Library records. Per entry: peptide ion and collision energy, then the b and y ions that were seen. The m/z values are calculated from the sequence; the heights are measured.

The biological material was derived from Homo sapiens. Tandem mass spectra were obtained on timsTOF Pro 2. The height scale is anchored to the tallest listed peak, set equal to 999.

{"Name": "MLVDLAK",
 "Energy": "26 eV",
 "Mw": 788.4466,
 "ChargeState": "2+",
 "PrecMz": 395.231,
 "mz_values": [545.329,658.413,446.261,218.150,331.234,459.227],
 "intensity_values": [999,463,422,302,174,74],
 "ion": ["y5","y6","y4","y2","y3","b4"]}

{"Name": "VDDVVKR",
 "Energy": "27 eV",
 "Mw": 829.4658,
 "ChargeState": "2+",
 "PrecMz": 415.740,
 "mz_values": [501.351,731.405,656.361,330.130,402.282,616.378],
 "intensity_values": [999,829,556,534,386,136],
 "ion": ["y4","y6","b6","b3","y3","y5"]}

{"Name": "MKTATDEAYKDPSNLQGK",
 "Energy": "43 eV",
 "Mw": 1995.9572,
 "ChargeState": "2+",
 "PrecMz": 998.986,
 "mz_values": [743.405,648.302,332.193,986.527,432.228,858.432,1349.670,1254.567,1220.627,1636.781,1011.445,848.382,1665.779,445.277,1565.744],
 "intensity_values": [999,589,526,515,410,410,379,305,263,231,221,116,116,105,105],
 "ion": ["y7","b6","y3","y9","b4","y8","y12","b11","y11","y15","b9","b8","b15","y4","y14"]}

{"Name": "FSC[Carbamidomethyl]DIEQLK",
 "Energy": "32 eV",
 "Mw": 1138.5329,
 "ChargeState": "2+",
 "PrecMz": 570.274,
 "mz_values": [992.472,905.440,880.351,623.249,517.298,630.382,388.255,745.409],
 "intensity_values": [999,850,786,638,617,574,340,234],
 "ion": ["y8","y7","b7","b5","y4","y5","y3","y6"]}

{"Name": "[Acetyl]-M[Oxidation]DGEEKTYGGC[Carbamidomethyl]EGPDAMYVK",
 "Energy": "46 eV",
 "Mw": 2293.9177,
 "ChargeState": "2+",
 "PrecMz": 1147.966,
 "mz_values": [823.402,1126.436,1286.466,1012.393,1684.610],
 "intensity_values": [999,951,833,500,309],
 "ion": ["y7","b10","b11","b8","b15"]}